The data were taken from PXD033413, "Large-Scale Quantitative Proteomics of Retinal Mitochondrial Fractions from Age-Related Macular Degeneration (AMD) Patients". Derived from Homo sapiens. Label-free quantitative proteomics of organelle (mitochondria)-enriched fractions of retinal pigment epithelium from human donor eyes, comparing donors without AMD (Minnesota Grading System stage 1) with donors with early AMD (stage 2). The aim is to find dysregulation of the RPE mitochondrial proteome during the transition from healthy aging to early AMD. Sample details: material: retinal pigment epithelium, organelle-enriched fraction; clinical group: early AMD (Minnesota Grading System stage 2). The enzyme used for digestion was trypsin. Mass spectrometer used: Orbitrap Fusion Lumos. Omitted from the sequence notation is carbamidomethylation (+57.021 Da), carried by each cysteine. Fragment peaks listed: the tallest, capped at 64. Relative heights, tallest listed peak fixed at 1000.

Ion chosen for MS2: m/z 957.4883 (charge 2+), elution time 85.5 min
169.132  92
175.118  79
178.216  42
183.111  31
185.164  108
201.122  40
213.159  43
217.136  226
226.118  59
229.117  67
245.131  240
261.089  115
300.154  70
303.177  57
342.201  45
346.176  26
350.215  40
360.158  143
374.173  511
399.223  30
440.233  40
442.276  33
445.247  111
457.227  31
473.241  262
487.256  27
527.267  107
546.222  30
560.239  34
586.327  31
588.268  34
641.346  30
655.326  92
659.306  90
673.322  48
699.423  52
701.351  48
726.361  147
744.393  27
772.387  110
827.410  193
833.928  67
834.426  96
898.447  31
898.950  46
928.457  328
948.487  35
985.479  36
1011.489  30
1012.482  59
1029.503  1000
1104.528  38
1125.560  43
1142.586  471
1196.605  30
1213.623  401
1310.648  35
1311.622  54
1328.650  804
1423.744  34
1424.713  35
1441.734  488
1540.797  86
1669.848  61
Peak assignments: y1 at 175.118, y2 at 303.177, y3 at 440.233, y4 at 527.267, y5 at 655.326, y6 at 726.361, y7 at 827.410, y8 at 928.457, y9 at 1029.503, y10 at 1142.586, y11 at 1213.623, y12 at 1328.650, y13 at 1441.734, y14 at 1540.797, y15 at 1669.848, b2 at 245.131, b3 at 374.173, b4 at 473.241, b5 at 586.327, b6 at 701.351, b7 at 772.387, y9-H2O at 1011.489, y9-NH3 at 1012.482, y10-NH3 at 1125.560, y11-NH3 at 1196.605, y12-H2O at 1310.648, y12-NH3 at 1311.622, y13-NH3 at 1424.713, a2 at 217.136, a3 at 346.176, a4 at 445.247, a7 at 744.393, p-H2O++ at 948.487, VI-CO internal at 185.164, EV-CO internal at 201.122, VI internal at 213.159, EV internal at 229.117, ME internal at 261.089, IDA internal at 300.154, EVI internal at 342.201, MEV internal at 360.158, VIDA internal at 399.223, EVID internal at 457.227
Sequence: IMEVIDAITTTAQSHQR
Assignment confidence: very high, 99%
Alternatives: none found
Modifications: none; Elemental formula: C80H136N24O28S; Monoisotopic mass: 1912.9677 Da; Precursor error: -2.9 ppm; Explained intensity: 88%; Cleavages seen: 15 of 16; Protein match: ATP-dependent 6-phosphofructokinase, liver type (PFKL, P17858); Residues: 185-201; Order taken from the database: I1-M2